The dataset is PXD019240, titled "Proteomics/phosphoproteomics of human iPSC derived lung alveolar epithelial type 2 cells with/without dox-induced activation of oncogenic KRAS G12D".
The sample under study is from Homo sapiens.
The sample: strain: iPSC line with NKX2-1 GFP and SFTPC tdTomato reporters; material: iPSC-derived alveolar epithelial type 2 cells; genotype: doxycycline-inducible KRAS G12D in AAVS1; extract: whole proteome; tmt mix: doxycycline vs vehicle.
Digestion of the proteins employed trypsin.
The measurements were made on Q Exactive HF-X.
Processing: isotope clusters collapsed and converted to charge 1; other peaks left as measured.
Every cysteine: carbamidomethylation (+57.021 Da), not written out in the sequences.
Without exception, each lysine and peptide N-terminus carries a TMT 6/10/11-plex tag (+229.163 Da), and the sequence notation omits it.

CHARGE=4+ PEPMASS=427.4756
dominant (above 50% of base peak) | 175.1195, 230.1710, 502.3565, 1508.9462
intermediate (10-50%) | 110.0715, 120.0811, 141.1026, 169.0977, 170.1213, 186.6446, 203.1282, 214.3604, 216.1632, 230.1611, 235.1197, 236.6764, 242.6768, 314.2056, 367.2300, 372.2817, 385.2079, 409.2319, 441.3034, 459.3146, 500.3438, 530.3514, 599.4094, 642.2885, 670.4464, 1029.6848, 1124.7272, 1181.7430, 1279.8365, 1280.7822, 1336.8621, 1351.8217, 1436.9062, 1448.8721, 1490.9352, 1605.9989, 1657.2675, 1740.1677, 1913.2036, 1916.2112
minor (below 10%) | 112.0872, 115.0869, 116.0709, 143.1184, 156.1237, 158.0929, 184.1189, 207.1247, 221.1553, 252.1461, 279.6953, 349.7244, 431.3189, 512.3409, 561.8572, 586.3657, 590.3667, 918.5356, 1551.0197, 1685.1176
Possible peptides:
1. HCDFNNKSAR - 0.90
Precursor mass error: +0.5 ppm | Intensity explained: 19% | Backbone bonds with an ion: 4 of 9 | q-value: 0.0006 | From protein: Zinc finger protein 462 (ZNF462, Q96JM2) | Residues: 847-856 | Residues whose order the peaks leave open: C2-D3, N5-A9
What each peak is: {"175.1195": "y1+", "918.5356": "y6+", "367.2300": "b1+", "184.1189": "b1++", "642.2885": "b3+", "158.0929": "y1-NH3+", "110.0715": "imm H", "112.0872": "imm R-NH3", "120.0811": "imm F", "230.1710": "tag ion"}